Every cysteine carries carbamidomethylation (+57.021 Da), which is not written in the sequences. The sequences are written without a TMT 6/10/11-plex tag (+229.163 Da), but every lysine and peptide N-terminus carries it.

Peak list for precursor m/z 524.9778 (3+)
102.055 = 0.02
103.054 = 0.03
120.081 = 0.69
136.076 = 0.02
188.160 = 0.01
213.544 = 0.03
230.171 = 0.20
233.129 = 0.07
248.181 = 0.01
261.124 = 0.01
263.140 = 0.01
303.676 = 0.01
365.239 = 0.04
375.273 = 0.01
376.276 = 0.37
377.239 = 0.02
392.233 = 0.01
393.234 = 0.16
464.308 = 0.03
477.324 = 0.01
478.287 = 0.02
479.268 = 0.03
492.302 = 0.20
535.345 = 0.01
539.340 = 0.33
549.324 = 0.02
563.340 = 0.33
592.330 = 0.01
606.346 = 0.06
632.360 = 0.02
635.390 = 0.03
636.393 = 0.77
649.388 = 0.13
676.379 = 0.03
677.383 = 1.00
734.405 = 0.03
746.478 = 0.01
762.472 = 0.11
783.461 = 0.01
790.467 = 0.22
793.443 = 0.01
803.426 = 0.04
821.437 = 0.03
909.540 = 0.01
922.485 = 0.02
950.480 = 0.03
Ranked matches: {"YVANLFPYK": 0.70, "YVANIFPYK": 0.25}
Mass alone cannot separate the I and L versions.
Peaks accounted for, assuming the first: 376.28 y1, 539.34 y2, 636.39 y3, 783.46 y4, 392.23 y4++, 393.23 b1, 492.30 b2, 563.34 b3, 677.38 b4, 790.47 b5, 365.24 a1, 464.31 a2, 535.35 a3, 649.39 a4, 762.47 a5, 233.13 int. PY-CO, 261.12 int. PY, 120.08 imm(F), 136.08 imm(Y), 230.17 cleaved tag

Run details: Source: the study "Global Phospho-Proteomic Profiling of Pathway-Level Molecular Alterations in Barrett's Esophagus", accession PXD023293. Species sampled: Homo sapiens. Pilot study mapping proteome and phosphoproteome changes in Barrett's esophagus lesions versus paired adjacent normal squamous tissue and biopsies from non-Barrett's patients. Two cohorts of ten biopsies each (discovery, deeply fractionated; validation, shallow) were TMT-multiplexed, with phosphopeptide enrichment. Sample details: material: esophageal biopsy; multiplexed: Barrett's esophagus, paired adjacent normal and non-Barrett's control biopsies. The proteins had been digested by trypsin. The mass spectrometer was Q Exactive HF-X. Multiply charged fragments may be listed at their singly charged m/z, since the data were charge-deconvoluted.